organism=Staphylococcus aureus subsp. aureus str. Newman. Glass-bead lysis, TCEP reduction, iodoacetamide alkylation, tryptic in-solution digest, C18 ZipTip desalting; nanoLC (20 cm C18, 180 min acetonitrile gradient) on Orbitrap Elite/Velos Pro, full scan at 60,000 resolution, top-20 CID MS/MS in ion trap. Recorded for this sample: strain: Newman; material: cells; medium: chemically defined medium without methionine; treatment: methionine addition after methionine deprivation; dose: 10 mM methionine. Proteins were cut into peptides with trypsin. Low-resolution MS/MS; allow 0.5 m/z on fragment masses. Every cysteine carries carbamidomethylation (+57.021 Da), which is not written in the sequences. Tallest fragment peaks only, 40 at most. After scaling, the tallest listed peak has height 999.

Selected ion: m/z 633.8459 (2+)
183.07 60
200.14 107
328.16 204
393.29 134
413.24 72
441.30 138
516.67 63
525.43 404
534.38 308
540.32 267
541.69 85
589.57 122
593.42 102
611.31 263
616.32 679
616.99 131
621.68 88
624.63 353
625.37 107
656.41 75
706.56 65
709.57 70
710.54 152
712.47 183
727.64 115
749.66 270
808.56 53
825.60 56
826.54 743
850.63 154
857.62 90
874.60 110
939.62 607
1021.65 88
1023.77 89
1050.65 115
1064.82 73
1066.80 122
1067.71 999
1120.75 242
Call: AQQINTAFFVK, 99%
Formula: C59H91N15O16; Monoisotopic mass: 1265.6768 Da; Precursor error: +0.3 ppm; Explained intensity: 76%; Bond coverage: 9 of 10; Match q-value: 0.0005; From protein: Uncharacterized protein (NWMN_0947, A0A0H3K7Y9); Species: Staphylococcus aureus; Measured neutral mass: 1265.677 Da
Assignments:
- y3 +FVK, 393.29
- y4 +F, 540.32
- y5 +A, 611.31
- y6 +T, 712.47
- y7 +N, 826.54
- y8 +I, 939.62
- y9 +Q, 1067.71
- y9^2+, 534.38
- b2 +AQ, 200.14
- b3 +Q, 328.16
- b4 +I, 441.30
- b6 +NT, 656.41
- b7 +A, 727.64
- b8 +F, 874.60
- b9 +F, 1021.65
- b10 +V, 1120.75
- y5-H2O, 593.42
- y7-H2O, 808.56
- y9-NH3, 1050.65
- y9-H2O^2+, 525.43
- y10-H2O^2+, 589.57
- b2-NH3, 183.07
- b7-H2O, 709.57
- b7-NH3, 710.54
- b8-NH3, 857.62
- a4, 413.24
- parent-H2O^2+, 624.63